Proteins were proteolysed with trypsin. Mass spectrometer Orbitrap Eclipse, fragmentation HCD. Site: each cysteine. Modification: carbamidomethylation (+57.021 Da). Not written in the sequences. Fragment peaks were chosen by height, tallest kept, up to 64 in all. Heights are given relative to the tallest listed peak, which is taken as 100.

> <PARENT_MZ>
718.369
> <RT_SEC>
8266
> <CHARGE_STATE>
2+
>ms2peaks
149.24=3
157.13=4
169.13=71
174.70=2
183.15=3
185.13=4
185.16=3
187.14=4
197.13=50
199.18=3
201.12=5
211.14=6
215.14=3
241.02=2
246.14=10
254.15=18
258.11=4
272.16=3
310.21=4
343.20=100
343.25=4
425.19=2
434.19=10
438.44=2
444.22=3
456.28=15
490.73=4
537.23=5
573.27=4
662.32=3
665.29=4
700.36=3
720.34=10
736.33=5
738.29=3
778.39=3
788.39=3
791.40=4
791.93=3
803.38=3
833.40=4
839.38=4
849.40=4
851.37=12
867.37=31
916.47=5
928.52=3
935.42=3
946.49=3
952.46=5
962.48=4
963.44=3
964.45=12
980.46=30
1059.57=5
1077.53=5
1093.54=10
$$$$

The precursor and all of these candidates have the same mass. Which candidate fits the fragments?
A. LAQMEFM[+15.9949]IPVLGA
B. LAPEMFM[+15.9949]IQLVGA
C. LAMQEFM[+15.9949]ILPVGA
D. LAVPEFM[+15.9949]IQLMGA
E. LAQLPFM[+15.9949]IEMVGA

C
A count of matched b and y ions gives 8 for A, 3 for B, 10 for C, 1 for D and 3 for E.

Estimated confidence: 0.99
Labelled peaks: a2+ = 157.13 | internal-PV-CO = 169.13 | internal-LP-CO = 183.15 | b2+ = 185.13 | internal-PV = 197.13 | internal-LP = 211.14 | y3+ = 246.14 | internal-PVG = 254.15 | internal-QE = 258.11 | internal-LPV = 310.21 | y4+ = 343.20 | b4+ = 444.22 | y5+ = 456.28 | internal-EFM[+15.9949]I = 537.23 | b5+ = 573.27 | b6+ = 720.34 | a7+ = 839.38 | b7+ = 867.37 | a8+ = 952.46 | b8+ = 980.46 | b9+ = 1093.54